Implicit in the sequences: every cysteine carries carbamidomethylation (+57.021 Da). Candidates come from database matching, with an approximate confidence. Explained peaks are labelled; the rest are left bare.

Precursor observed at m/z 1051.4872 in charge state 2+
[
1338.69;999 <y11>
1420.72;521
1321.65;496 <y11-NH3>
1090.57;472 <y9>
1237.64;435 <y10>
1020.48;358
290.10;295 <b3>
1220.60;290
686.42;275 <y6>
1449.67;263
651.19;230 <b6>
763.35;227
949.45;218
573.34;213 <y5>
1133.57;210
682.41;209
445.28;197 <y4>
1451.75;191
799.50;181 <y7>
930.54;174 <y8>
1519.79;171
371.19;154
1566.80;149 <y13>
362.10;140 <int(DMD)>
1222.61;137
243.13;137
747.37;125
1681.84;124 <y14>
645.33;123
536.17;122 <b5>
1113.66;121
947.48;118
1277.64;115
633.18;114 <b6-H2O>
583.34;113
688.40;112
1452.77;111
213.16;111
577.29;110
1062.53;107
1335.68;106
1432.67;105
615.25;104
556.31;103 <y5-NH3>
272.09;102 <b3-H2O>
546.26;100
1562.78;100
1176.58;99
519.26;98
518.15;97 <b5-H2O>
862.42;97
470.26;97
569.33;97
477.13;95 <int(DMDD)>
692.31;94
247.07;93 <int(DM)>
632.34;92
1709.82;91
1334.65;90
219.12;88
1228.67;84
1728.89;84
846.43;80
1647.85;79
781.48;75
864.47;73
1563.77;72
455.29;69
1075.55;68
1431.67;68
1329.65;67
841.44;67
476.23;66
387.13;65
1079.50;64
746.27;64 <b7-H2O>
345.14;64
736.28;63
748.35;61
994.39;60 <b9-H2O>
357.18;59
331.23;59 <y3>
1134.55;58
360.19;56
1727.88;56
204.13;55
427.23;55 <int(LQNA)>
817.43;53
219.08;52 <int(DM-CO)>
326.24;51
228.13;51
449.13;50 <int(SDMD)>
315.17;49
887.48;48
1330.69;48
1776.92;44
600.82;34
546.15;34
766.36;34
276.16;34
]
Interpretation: SSDMDDITFCMLLQNALK 0.99
PTMs: only the fixed ones | Theoretical neutral mass: 2100.9530 Da | Precursor neutral mass: 2100.960 Da

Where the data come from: The origin of the sample is Homo sapiens. The peptides result from digestion with trypsin. Dissociation method: HCD.